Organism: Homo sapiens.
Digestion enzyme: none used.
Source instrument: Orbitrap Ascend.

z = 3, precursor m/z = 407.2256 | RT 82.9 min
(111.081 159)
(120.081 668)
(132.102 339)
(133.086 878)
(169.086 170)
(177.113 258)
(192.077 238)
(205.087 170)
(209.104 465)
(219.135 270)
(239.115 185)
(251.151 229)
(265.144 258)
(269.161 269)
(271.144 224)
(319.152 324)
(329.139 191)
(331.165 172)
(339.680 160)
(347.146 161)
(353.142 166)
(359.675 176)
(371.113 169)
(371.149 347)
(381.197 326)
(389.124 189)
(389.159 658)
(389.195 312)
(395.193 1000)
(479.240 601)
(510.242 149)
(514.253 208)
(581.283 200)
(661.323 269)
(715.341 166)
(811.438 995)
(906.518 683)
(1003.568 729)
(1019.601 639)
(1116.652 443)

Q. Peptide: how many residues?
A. Residues: 11.

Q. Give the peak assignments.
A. 132.102 (y1), 209.104 (b2), 514.253 (b5), 661.323 (b6), 331.165 (b6 2+), 395.193 (b7 2+), 479.240 (b9-H2O 2+), 120.081 (imm(F))

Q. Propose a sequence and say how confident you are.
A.
- AHAPHFQVSLL [confident, 99%]

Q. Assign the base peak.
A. The peak at m/z 395.193 belongs to b7 2+, i.e. the first 7 residues (AHAPHFQ), charge 2+.

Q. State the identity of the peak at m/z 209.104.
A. The peak at m/z 209.104 is the ion b2, which here means the first 2 residues (AH), charge 1+.

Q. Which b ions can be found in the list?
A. b2, b5, b6 and b7.